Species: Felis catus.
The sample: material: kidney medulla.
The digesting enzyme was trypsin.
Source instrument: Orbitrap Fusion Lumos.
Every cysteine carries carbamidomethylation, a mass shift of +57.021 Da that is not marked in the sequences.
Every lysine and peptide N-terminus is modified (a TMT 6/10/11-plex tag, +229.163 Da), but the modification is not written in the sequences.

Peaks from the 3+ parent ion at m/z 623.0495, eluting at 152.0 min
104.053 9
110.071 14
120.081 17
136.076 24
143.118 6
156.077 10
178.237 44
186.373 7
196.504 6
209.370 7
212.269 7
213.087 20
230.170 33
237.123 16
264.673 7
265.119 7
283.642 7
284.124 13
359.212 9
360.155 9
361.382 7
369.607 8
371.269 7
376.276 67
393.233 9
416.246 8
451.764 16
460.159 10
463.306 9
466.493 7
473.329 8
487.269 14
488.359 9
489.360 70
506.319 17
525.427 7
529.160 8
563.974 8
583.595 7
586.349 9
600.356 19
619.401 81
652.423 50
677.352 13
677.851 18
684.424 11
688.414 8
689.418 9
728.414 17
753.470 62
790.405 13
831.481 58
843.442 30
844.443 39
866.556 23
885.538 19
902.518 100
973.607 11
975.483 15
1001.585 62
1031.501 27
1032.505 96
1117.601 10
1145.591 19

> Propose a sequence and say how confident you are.
YLLPDAVITYIK (0.99)

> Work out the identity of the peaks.
376.276 = y1 +K, 489.360 = y2 +I, 652.423 = y3 +Y, 753.470 = y4 +T, 866.556 = y5 +I, 393.233 = b1 +Y, 506.319 = b2 +L, 619.401 = b3 +L, 831.481 = b5 +PD, 902.518 = b6 +A, 1001.585 = b7 +V, 213.087 = int(PD), 237.123 = int(TY-28), 265.119 = int(TY), 284.124 = int(PDA), 136.076 = Y immonium, 230.170 = cleaved tag

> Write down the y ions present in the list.
y1, y2, y3, y4 and y5.

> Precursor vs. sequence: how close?
Calc. m/z 623.0497, error -0.3 ppm.

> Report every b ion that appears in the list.
b1, b2, b3, b5, b6 and b7.

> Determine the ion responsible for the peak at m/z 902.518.
Ion: b6. m/z: 902.518. Corresponds to the first 6 residues (YLLPDA), charge 1+.